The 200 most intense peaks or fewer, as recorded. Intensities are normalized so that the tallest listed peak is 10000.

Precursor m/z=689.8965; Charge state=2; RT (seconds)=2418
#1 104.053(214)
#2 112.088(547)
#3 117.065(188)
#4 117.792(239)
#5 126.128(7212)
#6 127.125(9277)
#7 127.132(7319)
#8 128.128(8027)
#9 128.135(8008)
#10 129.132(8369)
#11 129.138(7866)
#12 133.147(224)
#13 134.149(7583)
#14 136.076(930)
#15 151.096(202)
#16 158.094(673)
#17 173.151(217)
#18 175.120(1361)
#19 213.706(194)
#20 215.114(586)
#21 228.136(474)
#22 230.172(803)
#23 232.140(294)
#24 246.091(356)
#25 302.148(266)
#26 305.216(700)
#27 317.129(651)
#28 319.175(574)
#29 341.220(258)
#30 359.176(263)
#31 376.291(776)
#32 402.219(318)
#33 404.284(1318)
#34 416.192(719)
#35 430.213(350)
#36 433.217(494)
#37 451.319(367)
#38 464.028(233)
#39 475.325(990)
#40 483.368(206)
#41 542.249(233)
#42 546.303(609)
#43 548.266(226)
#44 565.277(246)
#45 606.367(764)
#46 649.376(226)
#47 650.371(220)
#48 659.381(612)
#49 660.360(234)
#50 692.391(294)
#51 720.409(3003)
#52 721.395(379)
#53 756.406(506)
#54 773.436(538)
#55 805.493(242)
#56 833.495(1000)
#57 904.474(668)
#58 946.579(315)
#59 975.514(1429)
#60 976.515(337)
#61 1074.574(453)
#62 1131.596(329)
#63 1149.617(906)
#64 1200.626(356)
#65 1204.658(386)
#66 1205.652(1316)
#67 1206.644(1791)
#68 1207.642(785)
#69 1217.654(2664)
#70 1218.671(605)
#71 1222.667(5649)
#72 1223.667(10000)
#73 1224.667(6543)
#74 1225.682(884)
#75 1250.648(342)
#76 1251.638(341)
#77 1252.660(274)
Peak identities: 175.12 is y1; 232.14 is y2; 319.18 is y3; 433.22 is y4; 546.30 is y5; 659.38 is y6; 773.44 is y7; 904.47 is y8; 975.51 is y9; 404.28 is b1; 475.33 is b2; 606.37 is b3; 720.41 is b4; 833.50 is b5; 946.58 is b6; 1204.66 is b9; 158.09 is y1-NH3; 215.11 is y2-NH3; 302.15 is y3-NH3; 416.19 is y4-NH3; 756.41 is y7-NH3; 376.29 is a1; 805.49 is a5; 317.13 is int AMN; 341.22 is int NIL; 359.18 is int MNI; 430.21 is int AMNI; 104.05 is immonium M; 112.09 is immonium R-NH3; 305.22 is whole tag; 126.13 is tag reporter; 127.13 is tag reporter; 127.13 is tag reporter; 128.13 is tag reporter; 128.14 is tag reporter; 129.13 is tag reporter; 129.14 is tag reporter; 133.15 is tag reporter; 134.15 is tag reporter; 976.52 is y9 isotope
Proposed sequence: [TMTpro]-VAMNILNSGR
Confidence in the match: 99%
Other candidates: n/a
Modified residues: a TMTpro tag on the N-terminus
Elemental formula: C52[13C]7H104N16[15N]2O17S
Precursor error: +4.4 ppm
Share of listed intensity explained: 68%
Bond coverage: 9 of 9
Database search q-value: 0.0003
Protein match: Complex I assembly factor ACAD9, mitochondrial (Acad9, Q8JZN5)
Species: Mus musculus
Precursor neutral mass: 1377.778 Da
Residues whose order the peaks leave open: none

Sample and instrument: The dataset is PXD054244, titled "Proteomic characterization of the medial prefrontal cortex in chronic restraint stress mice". Origin (species): Mus musculus. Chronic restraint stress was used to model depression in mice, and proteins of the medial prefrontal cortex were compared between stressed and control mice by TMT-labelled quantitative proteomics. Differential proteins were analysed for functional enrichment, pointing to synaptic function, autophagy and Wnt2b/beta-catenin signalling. Recorded for this sample: material: medial prefrontal cortex. Digestion of the proteins employed trypsin. Spectra were acquired on Orbitrap Fusion Lumos.